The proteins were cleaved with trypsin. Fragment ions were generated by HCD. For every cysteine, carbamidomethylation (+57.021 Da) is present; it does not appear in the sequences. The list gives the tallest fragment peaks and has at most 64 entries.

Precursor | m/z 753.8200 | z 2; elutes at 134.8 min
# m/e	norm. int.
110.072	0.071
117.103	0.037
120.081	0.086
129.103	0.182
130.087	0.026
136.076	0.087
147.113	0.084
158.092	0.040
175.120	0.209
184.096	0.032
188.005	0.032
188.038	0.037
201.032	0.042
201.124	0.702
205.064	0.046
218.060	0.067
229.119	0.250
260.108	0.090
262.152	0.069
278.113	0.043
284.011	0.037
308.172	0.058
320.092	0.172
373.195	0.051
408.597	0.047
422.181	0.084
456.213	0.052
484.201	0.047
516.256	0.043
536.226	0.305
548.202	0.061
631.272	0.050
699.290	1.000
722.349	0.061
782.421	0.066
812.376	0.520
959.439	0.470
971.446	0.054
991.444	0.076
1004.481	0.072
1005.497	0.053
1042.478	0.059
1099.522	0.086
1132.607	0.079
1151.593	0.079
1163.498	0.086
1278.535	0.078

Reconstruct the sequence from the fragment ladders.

Precursor at m/z 753.8200 and 2+, hence neutral mass 1505.625 Da.

y ladder from the C-terminus, baseline water + proton = 19.018:
y1 175.120: +156.102 = R
y2 262.152: +87.032 = S
y3 422.181: +160.029 = C(+57.02)
y4 536.226: +114.045 = N
y5 699.290: +163.064 = Y
y6 812.376: +113.086 = L/I
y7 959.439: +147.063 = F
y9 1163.498: +204.059 = tentatively G + M(+15.99), order unknown
y10 1278.535: +115.037 = D
Last y -> MH+ (whole peptide): 228.10 = tentatively D + L/I, or E + V, or M + P, or N + N, order unknown

Take a proton (1.007) as the start and read the b series from the N-terminus:
b2 229.119: +228.112 = tentatively D + L/I, or E + V, or M + P, order unknown
b? 548.202: +319.083 = a gap, not read here

Reading, N- to C-terminus: {228.112}D{204.059}FLYNCSR (unresolved stretches are given as masses). Read L as L or I.

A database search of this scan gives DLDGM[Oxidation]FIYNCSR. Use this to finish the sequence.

Gap 228.112 -> DL (228.111)
Gap 204.059 -> GM[Oxidation] (204.057)
The peptide's calculated mass is 1505.628 Da.

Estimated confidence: near certain
Explained peaks:
* 120.081 = imm F
* 136.076 = imm Y
* 158.092 = y1-NH3
* 175.120 = y1
* 201.124 = a2
* 205.064 = int GM[Oxidation]
* 229.119 = b2
* 262.152 = y2
* 278.113 = int YN
* 320.092 = int DGM[Oxidation]
* 422.181 = y3
* 536.226 = y4
* 548.202 = b5
* 631.272 = b6-CH4SO
* 699.290 = y5
* 812.376 = y6
* 959.439 = y7
* 1042.478 = y8-CH4SO
* 1163.498 = y9
* 1278.535 = y10